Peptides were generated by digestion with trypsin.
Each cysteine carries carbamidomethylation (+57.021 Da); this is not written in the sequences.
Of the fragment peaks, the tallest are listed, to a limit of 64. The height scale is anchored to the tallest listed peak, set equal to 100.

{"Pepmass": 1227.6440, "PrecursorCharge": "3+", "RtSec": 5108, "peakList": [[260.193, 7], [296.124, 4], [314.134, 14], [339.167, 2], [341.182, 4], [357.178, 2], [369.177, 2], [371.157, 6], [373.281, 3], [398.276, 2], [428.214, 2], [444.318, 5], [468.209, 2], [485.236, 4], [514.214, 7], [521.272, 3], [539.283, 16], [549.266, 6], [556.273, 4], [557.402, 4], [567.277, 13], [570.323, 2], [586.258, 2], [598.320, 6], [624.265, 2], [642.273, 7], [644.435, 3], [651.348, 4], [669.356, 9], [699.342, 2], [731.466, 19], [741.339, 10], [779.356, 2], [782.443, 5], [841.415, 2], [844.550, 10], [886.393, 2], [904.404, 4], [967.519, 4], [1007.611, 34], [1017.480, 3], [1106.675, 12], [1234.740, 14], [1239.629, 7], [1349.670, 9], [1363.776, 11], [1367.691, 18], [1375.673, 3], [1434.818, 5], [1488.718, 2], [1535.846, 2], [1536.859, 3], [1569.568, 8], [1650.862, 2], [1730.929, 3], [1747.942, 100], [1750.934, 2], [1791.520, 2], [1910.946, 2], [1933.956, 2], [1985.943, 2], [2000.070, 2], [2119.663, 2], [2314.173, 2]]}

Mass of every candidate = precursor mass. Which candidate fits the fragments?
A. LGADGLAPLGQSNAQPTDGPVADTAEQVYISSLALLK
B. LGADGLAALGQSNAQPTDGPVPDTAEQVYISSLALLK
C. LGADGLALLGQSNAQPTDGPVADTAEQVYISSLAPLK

Result: B, LGADGLAALGQSNAQPTDGPVPDTAEQVYISSLALLK.

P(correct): 95%
Ions assigned: y2 260.193, int(PTD-H2O) 296.124, int(PTD) 314.134, b4-H2O 339.167, b4 357.178, int(DGPV) 369.177, int(PTDG) 371.157, y3 373.281, int(AEQV) 428.214, y4 444.318, int(PTDGP) 468.209, int(PDTAE) 514.214, y5 557.402, int(PTDGPV) 567.277, a7 570.323, b7 598.320, int(PDTAEQ) 642.273, y6 644.435, b8-H2O 651.348, b8 669.356, y7 731.466, b9 782.443, y8 844.550, b11 967.519, y9 1007.611, y10 1106.675, y11 1234.740, b14 1239.629, b15-H2O 1349.670, y12 1363.776, b15 1367.691, y13 1434.818, y16-NH3 1730.929, y16 1747.942, b21 1933.956